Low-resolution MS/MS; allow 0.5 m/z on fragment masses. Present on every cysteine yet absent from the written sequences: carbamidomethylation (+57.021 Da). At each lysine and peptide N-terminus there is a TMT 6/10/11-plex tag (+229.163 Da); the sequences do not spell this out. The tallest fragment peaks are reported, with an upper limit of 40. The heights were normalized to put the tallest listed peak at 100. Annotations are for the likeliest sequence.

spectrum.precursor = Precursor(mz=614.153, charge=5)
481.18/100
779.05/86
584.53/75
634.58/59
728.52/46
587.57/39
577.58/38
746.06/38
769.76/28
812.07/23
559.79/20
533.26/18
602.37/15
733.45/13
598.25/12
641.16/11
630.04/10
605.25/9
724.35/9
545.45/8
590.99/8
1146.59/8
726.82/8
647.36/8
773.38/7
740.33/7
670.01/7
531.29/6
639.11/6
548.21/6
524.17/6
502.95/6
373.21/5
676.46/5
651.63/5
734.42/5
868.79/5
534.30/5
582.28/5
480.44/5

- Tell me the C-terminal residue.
  Arginine [R].

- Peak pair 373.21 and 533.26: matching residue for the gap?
  A gap of 160.05 fits cysteine (C) with carbamidomethylation, residue mass 160.03.

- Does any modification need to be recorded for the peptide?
  Modifications to report: none.

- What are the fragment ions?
  373.21 y3 +VVR, 533.26 y4 +C, 634.58 y5 +T, 733.45 y6 +V, 1146.59 y11, 641.16 b10^3, 746.06 b14^3, 779.05 b15^3 +V, 812.07 b16^3 +V, 534.30 y4 13C, 734.42 y6 13C

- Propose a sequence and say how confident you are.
    EIEKYRGNKDSIGGVVTCVVR: 99%